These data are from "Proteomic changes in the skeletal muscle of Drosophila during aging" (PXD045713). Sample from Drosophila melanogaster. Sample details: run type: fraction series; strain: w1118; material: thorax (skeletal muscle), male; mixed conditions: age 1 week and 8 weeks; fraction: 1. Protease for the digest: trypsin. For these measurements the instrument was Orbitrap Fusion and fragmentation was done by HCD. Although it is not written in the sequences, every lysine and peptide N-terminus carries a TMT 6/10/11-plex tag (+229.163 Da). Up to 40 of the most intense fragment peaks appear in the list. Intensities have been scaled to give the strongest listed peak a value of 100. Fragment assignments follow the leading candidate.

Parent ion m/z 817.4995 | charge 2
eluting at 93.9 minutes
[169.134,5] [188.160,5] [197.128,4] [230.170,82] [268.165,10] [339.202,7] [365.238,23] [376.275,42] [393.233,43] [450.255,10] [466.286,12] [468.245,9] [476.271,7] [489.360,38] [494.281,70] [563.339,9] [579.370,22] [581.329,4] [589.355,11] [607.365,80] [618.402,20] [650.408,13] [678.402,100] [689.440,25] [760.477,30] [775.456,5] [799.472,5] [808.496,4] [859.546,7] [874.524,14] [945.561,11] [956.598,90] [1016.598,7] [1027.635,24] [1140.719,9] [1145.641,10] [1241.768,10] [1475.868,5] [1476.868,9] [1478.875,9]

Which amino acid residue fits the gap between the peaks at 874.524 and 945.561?
It works out to 71.037, which fits alanine (A) (residue mass 71.037).

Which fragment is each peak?
376.28	y1 +K
489.36	y2 +L
618.40	y3 +E
689.44	y4 +A
760.48	y5 +A
859.55	y6 +V
956.60	y7 +P
1027.64	y8 +A
1140.72	y9 +L
1241.77	y10 +T
393.23	b1 +Y
494.28	b2 +T
607.37	b3 +L
678.40	b4 +A
775.46	b5 +P
874.52	b6 +V
945.56	b7 +A
1016.60	b8 +A
1145.64	b9 +E
476.27	b2-H2O
589.36	b3-H2O
365.24	a1
466.29	a2
579.37	a3
650.41	a4
808.50	precursor-H2O^2
169.13	int. PV-CO
197.13	int. PV
268.17	int. APV
339.20	int. APVA
468.25	int. PVAAE
581.33	int. PVAAEL
230.17	tag ion

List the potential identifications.
YTLAPVAAELK [0.99]

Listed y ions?
y1, y2, y3, y4, y5, y6, y7, y8, y9 and y10.